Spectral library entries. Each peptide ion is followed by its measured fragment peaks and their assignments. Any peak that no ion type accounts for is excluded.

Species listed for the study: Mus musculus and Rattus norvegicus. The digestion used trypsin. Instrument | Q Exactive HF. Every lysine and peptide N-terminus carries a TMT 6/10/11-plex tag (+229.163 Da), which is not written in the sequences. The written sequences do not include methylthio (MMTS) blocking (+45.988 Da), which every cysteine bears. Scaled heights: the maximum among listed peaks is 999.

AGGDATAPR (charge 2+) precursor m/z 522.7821
112.086;69(Imm-R-NH3)  158.091;177(y1-NH3)  175.118;321(y1)  230.076;119(GGD internal)  230.169;555(whole tag)
255.143;540(y2-NH3)  272.170;149(y2)  273.211;98(a1)  301.112;65(GGDA internal)  301.206;108(b1)
326.180;73(y3-NH3)  343.207;25(y3)  358.226;56(b2)  415.248;57(b3)  513.775;96(p-H2O(2+))
515.291;536(y5)  530.274;999(b4)  601.310;146(b5)  674.362;68(a6)  684.347;56(b6-H2O)
702.358;199(b6)  744.362;99(y8)  755.383;31(b7-H2O)  773.394;267(b7)
Probability correct: 99%

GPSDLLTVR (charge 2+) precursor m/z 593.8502
158.091;147(y1-NH3)  175.118;470(y1)  230.169;999(whole tag)  257.159;44(y2-NH3)  259.195;57(a1)
282.106;49(PSD-H2O internal)  287.190;164(b1)  300.117;271(PSD internal)  301.206;48(y5(2+))  584.842;52(p-H2O(2+))
586.300;927(b4)  601.400;488(y5)  699.382;233(b5)  812.468;108(b6)  900.505;55(y8)
913.513;120(b7)
Probability correct: 99%

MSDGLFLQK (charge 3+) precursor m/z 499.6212
120.080;999(Imm-F)  230.169;472(whole tag)  244.155;50(y2-NH3(2+))  252.669;17(y2(2+))  309.211;12(y3(2+))
333.214;74(a1)  361.208;85(b1)  376.273;509(y1)  448.241;57(b2)  486.321;33(y2-H2O)
487.304;208(y2-NH3)  504.332;574(y2)  545.258;11(b3-H2O)  563.266;416(b3)  602.278;15(b4-H2O)
617.415;217(y3)  620.287;512(b4)  705.376;273(a5)  733.371;609(b5)  764.483;48(y4)
852.444;72(a6)  880.439;287(b6)
Probability correct: 99%

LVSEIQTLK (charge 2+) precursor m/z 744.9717
230.169;999(whole tag)  315.257;252(a1)  343.252;315(b1)  376.274;179(y1)  414.327;25(a2)
442.320;202(b2)  489.358;65(y2)  529.353;92(b3)  590.405;75(y3)  630.399;33(a4)
640.386;30(b4-H2O)  658.395;165(b4)  718.464;55(y4)  735.972;24(p-H2O(2+))  736.453;23(p-NH3(2+))
771.480;86(b5)  831.544;45(y5)  899.539;25(b6)  960.586;32(y6)  1047.620;80(y7)
1113.671;22(b8)  1146.690;88(y8)
Probability correct: 99%